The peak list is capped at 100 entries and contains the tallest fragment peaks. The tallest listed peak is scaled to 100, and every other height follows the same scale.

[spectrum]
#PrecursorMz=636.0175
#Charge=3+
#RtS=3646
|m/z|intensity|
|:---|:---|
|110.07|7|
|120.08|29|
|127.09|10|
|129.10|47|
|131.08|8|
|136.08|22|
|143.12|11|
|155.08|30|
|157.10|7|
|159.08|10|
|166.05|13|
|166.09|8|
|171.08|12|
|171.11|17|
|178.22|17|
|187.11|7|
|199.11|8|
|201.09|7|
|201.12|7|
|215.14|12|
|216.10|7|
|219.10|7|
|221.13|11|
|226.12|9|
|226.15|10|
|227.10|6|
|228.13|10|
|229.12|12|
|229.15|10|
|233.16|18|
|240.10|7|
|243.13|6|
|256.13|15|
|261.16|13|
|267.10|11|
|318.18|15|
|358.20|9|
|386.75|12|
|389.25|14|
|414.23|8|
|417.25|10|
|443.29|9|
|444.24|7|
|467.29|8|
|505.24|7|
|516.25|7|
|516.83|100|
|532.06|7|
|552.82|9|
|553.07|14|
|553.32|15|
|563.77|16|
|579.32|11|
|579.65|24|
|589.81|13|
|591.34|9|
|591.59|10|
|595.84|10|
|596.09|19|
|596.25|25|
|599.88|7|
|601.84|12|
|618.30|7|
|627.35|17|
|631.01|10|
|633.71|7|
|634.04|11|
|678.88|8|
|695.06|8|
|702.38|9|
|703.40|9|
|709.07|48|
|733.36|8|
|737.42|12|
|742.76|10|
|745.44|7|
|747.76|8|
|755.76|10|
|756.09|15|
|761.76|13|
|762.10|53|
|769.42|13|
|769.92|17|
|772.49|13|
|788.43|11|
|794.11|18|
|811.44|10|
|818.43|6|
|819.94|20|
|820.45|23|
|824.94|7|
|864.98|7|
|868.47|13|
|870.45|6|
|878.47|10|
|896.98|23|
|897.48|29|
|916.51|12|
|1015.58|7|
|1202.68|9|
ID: LGPTYATPKVLEKAGLTM[Oxidation] 0.99
Elemental formula: C86H144N20O26S
Calculated mass: 1905.0281 Da
Share of listed intensity explained: 20%
Cleavages seen: 9 of 17
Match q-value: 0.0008
Protein's organism: Homo sapiens
Measured neutral mass: 1905.031 Da
Annotation: [(136.08, "Y immonium"), (143.12, "a2"), (166.05, "y1"), (171.11, "b2"), (267.10, "y2"), (553.32, "y10(2+)"), (579.32, "y16(3+)"), (601.84, "y11(2+)"), (678.88, "y13-H2O(2+)"), (737.42, "y14-CH4SO(2+)"), (769.42, "y14(2+)"), (819.94, "y15(2+)"), (820.45, "y15(2+) M+1"), (864.98, "y17-CH4SO(2+)"), (868.47, "y16(2+)"), (878.47, "y8"), (896.98, "y17(2+)"), (897.48, "y17(2+) M+1"), (1202.68, "y11")]

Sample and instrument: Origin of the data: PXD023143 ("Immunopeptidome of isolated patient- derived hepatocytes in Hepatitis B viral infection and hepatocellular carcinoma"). Source organism: Homo sapiens. The peptides were measured without protease digestion. The measurements used Orbitrap Fusion Lumos as the mass spectrometer and HCD for fragmentation.